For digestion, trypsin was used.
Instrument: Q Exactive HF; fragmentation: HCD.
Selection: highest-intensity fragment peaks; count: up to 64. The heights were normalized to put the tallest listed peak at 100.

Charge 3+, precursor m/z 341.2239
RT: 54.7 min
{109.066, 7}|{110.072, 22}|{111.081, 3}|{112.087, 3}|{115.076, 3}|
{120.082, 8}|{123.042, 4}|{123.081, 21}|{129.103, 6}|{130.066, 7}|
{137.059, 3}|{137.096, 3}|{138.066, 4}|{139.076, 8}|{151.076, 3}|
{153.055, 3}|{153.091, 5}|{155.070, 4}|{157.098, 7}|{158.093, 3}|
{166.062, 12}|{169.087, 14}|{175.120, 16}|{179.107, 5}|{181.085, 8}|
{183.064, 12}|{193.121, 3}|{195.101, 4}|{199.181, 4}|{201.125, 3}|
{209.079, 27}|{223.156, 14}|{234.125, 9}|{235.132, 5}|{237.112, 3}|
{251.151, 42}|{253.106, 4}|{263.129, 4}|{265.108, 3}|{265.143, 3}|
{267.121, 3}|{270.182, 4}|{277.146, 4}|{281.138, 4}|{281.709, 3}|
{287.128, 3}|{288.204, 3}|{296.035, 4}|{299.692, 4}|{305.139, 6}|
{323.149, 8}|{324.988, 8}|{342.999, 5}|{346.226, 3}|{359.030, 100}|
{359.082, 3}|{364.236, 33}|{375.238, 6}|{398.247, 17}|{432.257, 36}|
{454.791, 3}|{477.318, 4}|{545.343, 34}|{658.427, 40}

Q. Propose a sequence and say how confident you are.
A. ILHILGSIR
Confidence: 0.99
Other candidates: none close

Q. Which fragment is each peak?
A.
110.072: imm. H
112.087: imm. R-NH3
158.093: y1-NH3
175.120: y1
199.181: a2
288.204: y2
346.226: b3-H2O
364.236: b3
375.238: y3
398.247: y7 2+
432.257: y4
454.791: y8 2+
477.318: b4
545.343: y5
658.427: y6

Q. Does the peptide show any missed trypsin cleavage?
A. It has none.

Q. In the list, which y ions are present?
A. y1, y2, y3, y4, y5, y6, y7 and y8.

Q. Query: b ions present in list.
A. b3 and b4.

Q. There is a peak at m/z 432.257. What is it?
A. What appears at m/z 432.257 is y4, namely the last 4 residues (GSIR), charge 1+.